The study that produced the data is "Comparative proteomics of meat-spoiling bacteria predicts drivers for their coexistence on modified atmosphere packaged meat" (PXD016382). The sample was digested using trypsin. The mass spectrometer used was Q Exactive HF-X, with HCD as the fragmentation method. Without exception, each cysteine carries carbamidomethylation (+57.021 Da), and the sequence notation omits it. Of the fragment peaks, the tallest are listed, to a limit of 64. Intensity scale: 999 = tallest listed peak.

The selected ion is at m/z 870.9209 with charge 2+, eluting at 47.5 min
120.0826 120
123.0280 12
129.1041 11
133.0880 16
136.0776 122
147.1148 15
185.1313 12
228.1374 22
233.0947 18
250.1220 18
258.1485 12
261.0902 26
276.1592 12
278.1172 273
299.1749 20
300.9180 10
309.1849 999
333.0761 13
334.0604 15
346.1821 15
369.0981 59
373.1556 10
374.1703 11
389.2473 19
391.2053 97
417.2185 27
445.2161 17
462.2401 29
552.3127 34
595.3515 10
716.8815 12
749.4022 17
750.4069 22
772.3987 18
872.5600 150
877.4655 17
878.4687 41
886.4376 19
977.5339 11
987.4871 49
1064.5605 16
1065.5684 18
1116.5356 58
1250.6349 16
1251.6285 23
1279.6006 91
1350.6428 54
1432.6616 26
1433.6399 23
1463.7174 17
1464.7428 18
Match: YNLAYETNGYYLEK
Confidence: 99%
PTMs: none | Chemical formula: C81H113N17O26 | Monoisotopic mass: 1739.8043 Da | Precursor error: +13.2 ppm | Intensity explained: 36% | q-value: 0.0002 | Taxon: Carnobacterium maltaromaticum | Measured neutral mass: 1739.827 Da | Order taken from the database: Y1-N2, G9-Y10
Fragment annotation: y1 (147.1148) | y2 (276.1592) | y3 (389.2473) | y4 (552.3127) | y6 (772.3987) | y7 (886.4376) | y8 (987.4871) | y9 (1116.5356) | y10 (1279.6006) | y11 (1350.6428) | y12 (1463.7174) | b2 (278.1172) | b3 (391.2053) | b4 (462.2401) | y1-18 (129.1041) | y2-18 (258.1485) | b2-17 (261.0902) | b4-17 (445.2161) | a2 (250.1220) | internal NLA (299.1749) | Imm-Y (136.0776)